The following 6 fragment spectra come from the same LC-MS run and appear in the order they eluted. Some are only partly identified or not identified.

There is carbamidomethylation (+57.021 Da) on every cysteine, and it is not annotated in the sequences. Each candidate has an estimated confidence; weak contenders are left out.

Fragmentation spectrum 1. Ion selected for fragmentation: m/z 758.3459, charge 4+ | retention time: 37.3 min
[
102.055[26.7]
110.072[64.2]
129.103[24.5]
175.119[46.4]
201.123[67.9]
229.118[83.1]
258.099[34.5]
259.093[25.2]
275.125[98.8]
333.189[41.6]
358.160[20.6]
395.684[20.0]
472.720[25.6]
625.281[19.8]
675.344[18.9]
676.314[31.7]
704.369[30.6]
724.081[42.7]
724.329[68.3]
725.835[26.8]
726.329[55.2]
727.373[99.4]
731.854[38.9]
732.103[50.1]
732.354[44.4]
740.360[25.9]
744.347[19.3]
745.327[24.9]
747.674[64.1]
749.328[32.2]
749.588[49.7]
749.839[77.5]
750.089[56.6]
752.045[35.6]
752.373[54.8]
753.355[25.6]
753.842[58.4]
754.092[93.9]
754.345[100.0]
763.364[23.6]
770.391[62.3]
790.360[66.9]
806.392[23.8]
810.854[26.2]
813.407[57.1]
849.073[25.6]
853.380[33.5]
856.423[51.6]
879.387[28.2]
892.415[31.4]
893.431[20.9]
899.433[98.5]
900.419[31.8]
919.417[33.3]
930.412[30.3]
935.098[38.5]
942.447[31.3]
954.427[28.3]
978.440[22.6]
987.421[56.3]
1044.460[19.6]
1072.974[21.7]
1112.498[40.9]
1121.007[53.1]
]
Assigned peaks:
110.07 → Imm-H
175.12 → y1
275.13 → b2
333.19 → y3
395.68 → b8^2
472.72 → b10^2
625.28 → y13^2
676.31 → b7
724.08 → y29^4
724.33 → y29^4+i
747.67 → y22^3
753.84 → precursor-H2O^4
754.09 → precursor-NH3^4
754.35 → b15-H2O^2
790.36 → b8
810.85 → y16^2
853.38 → y9
879.39 → y17^2
919.42 → y28^3
954.43 → y10
987.42 → y19^2
1112.50 → y12
1121.01 → y22^2
Candidate: HHGSTGVNPGIDTHN(deam)QQHGTTGGYAGDTGR
Probability correct: 60%
Other contenders: HHGSTGVNPGIDTHNQ(deam)QHGTTGGYAGDTGR (20%); HHGSTGVNPGIDTHNQQ(deam)HGTTGGYAGDTGR (20%)
The fragments leave the site open.

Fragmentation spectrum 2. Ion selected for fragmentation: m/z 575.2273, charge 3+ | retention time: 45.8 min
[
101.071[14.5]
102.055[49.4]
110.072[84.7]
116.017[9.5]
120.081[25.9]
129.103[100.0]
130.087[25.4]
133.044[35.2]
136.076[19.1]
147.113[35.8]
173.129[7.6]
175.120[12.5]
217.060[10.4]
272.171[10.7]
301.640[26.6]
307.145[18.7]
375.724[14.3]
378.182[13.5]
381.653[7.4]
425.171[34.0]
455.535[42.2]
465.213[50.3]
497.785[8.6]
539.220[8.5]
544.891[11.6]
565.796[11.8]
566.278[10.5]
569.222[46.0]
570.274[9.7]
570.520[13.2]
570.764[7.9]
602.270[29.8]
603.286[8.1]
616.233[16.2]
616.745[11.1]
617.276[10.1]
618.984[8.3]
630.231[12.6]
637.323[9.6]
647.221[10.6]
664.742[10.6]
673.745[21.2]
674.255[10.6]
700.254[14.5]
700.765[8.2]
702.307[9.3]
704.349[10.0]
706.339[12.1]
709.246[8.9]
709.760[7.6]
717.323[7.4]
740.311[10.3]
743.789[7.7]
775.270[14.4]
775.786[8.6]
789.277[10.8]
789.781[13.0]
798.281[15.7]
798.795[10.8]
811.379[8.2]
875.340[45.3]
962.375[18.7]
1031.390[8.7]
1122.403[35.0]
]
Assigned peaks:
110.07 → Imm-H
129.10 → y1-H2O
130.09 → y1-NH3
133.04 → a1
147.11 → y1
301.64 → y5^2
307.15 → y2
378.18 → y3
381.65 → y6^2
425.17 → y7^2
465.21 → y4
569.22 → precursor-H2O^3
602.27 → y5
630.23 → b10^2
664.74 → b11-H2O^2
673.75 → b11^2
700.77 → b12-NH3^2
789.28 → b13^2
789.78 → b13^2+i
875.34 → b7
962.38 → b8
1122.40 → b9
Candidate: CS(-h2o)DM(ox)RLNSCHSACK
Probability correct: 55%
Other contenders: CSD(-h2o)M(ox)RLNSCHSACK (30%); something else (15%)
The fragments leave the site open.

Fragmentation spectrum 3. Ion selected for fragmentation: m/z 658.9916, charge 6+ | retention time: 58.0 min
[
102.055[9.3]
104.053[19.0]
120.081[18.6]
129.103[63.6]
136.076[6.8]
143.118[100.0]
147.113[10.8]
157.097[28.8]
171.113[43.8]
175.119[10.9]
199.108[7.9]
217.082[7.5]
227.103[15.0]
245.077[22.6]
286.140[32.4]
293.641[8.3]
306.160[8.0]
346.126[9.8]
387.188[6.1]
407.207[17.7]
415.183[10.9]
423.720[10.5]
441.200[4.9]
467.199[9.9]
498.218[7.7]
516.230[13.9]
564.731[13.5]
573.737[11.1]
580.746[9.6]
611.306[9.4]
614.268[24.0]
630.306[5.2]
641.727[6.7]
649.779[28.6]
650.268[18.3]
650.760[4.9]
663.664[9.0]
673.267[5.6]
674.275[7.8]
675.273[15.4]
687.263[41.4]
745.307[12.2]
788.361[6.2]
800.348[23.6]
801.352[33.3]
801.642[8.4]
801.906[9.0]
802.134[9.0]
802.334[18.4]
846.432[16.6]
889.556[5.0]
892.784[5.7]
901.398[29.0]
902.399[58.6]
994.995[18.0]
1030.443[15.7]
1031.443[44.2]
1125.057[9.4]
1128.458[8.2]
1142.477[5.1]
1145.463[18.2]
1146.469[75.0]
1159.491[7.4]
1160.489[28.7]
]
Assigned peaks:
102.06 → Imm-E
104.05 → Imm-M
120.08 → Imm-F
129.10 → y1-H2O
136.08 → Imm-Y
147.11 → y1
423.72 → y8^2
467.20 → b4
614.27 → b5
663.66 → y18^3
745.31 → b6
846.43 → y8
892.78 → y24^3
995.00 → y18^2
1125.06 → y20^2
Candidate: SHNQFMPELSTPTKTPYPSTNIHDQHLPQQSSATK with an M+1 precursor
Probability correct: 60%
Other contenders: something else (40%)

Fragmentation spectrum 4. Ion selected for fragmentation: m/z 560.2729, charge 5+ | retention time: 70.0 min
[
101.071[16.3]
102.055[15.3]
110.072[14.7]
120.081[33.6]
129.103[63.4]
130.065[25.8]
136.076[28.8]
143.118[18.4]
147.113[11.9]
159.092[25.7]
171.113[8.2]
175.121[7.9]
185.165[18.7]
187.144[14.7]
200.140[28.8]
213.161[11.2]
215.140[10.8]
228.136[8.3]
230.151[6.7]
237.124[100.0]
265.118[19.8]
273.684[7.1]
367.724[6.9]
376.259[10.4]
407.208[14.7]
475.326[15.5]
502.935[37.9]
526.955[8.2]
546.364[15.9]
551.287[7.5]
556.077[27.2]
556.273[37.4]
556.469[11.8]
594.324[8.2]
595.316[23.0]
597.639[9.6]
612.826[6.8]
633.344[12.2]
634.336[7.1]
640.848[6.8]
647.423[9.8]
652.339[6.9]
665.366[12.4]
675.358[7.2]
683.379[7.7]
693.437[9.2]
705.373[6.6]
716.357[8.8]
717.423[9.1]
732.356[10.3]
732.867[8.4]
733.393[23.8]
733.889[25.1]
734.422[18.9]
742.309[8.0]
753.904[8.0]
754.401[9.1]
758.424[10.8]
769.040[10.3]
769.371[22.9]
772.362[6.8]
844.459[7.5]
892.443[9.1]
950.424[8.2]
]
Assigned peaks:
110.07 → Imm-H
120.08 → Imm-F
129.10 → y1-H2O
136.08 → Imm-Y
147.11 → y1
159.09 → Imm-W
237.12 → a2
265.12 → b2
273.68 → y5^2
367.72 → y7^2
376.26 → y3
475.33 → y4
526.96 → y14^3
546.36 → y5
556.47 → precursor-H2O^5
595.32 → y11^2
597.64 → y16^3
652.34 → y12^2
717.42 → y7-NH3
769.04 → y20^3
769.37 → y20^3+i
Candidate: TYNIFDHDPDFKNPN(deam)GWSTAVTKK with an M+1 precursor
Probability correct: 85%
Other contenders: something else (15%)

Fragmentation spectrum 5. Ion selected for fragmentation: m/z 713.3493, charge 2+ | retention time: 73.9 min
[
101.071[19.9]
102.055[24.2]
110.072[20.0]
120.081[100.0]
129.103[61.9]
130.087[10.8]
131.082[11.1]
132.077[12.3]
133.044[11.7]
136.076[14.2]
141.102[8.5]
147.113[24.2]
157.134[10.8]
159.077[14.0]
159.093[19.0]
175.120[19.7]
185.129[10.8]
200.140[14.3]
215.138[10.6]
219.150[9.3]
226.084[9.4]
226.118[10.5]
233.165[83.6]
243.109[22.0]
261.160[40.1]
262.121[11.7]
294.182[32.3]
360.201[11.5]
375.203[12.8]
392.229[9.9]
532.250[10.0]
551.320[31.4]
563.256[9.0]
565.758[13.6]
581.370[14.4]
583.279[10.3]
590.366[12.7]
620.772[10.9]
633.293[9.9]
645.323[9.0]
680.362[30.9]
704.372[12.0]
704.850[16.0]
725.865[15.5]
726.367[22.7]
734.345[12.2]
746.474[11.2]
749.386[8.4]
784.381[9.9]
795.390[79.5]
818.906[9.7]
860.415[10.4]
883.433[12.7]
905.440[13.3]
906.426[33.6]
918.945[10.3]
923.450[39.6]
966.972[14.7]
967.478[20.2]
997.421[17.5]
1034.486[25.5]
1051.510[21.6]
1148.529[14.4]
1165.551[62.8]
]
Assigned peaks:
101.07 → Imm-Q
102.06 → Imm-E
120.08 → Imm-F
129.10 → y1-H2O
130.09 → y1-NH3
147.11 → y1
233.17 → a2
243.11 → int NQ
261.16 → b2
262.12 → int FN
294.18 → y2
375.20 → b3
551.32 → y5
583.28 → y10^2
680.36 → y6
795.39 → y7
905.44 → y8-H2O
906.43 → y8-NH3
923.45 → y8
1034.49 → y9-NH3
1051.51 → y9
1148.53 → y10-NH3
1165.55 → y10
Candidate: LFNQQN(deam)EGSIFK
Probability correct: 90%

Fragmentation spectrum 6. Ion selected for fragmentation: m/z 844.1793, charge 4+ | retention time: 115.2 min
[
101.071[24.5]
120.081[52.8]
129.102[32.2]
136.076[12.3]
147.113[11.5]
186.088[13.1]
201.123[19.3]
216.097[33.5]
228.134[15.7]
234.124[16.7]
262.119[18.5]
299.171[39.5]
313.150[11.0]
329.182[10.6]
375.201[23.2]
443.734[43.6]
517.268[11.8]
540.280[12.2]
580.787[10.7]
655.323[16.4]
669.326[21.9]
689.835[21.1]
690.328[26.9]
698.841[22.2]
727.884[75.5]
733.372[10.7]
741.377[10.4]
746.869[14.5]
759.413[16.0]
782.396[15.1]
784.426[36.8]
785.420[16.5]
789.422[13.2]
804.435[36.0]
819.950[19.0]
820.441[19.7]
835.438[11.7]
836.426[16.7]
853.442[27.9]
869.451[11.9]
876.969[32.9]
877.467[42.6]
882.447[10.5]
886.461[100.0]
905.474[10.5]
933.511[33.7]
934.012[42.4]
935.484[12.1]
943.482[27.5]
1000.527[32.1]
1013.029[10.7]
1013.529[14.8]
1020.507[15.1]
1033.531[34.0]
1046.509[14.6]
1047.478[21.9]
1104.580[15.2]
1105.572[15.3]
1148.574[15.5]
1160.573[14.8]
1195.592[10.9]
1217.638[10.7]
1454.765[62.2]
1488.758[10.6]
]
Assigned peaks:
101.07 → Imm-Q
120.08 → Imm-F
129.10 → y1-H2O
147.11 → y1
216.10 → int AGS
234.12 → a2
262.12 → b2
299.17 → int QAV
313.15 → int PSQ
329.18 → int ISQ
375.20 → b3
443.73 → y9^2
517.27 → y10^2
540.28 → int PSQVQ
789.42 → y8
869.45 → y9-NH3
886.46 → y9
943.48 → y18^2
1033.53 → y10
1047.48 → b10
1104.58 → y11
1160.57 → b11
1217.64 → y12
1488.76 → b14
Candidate: NFLAGSQDN(deam)VISQIPSQVQELAFPGSAQAVEK
Probability correct: 60%
Other contenders: NFLAGSQ(deam)DNVISQIPSQVQELAFPGSAQAVEK (25%); something else (15%)
The fragments leave the site open.

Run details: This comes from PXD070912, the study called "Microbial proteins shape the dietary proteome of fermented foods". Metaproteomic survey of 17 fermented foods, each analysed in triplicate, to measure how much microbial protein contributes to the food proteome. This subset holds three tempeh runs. The sample was digested using trypsin. The spectra come from Orbitrap Exploris 480, and fragmentation was by HCD.